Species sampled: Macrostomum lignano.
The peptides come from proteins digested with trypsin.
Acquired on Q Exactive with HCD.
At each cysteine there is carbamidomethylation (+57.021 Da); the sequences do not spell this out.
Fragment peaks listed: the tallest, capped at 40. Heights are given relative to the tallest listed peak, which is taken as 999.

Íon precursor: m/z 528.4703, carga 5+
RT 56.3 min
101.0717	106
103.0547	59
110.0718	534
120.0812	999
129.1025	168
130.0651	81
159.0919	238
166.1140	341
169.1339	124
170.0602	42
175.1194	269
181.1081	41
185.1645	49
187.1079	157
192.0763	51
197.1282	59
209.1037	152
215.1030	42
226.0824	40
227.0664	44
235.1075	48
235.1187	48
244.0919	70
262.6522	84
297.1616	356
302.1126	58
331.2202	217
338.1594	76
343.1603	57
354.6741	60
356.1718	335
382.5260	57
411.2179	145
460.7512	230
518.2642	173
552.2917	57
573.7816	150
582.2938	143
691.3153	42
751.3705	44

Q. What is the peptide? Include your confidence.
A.
* FAHPVFTKWDFVQDVLDFDRR, 99%

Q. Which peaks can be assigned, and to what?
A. 101.0717 -> Q immonium, 110.0718 -> H immonium, 120.0812 -> F immonium, 159.0919 -> W immonium, 166.1140 -> y2++, 169.1339 -> internal PV-CO, 175.1194 -> y1+, 181.1081 -> internal AH-CO, 187.1079 -> internal DV-CO, 197.1282 -> internal PV, 209.1037 -> internal AH, 215.1030 -> internal DV, 235.1187 -> internal HP, 244.0919 -> internal QD, 297.1616 -> y4++, 302.1126 -> internal WD, 331.2202 -> y2+, 338.1594 -> b3-H2O+, 343.1603 -> internal VQD, 354.6741 -> y5++, 356.1718 -> b3+, 411.2179 -> y6++, 460.7512 -> y7++, 518.2642 -> y8++, 552.2917 -> b5+, 573.7816 -> y9-NH3++, 582.2938 -> y9++, 691.3153 -> y5-NH3+

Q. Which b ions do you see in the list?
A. b3 and b5.

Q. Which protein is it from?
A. COesterase domain-containing protein (A0A1I8I8G1), residues 890 to 910 (shared; other genes: 7).

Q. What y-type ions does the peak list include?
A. y1, y2, y4, y5, y6, y7, y8 and y9.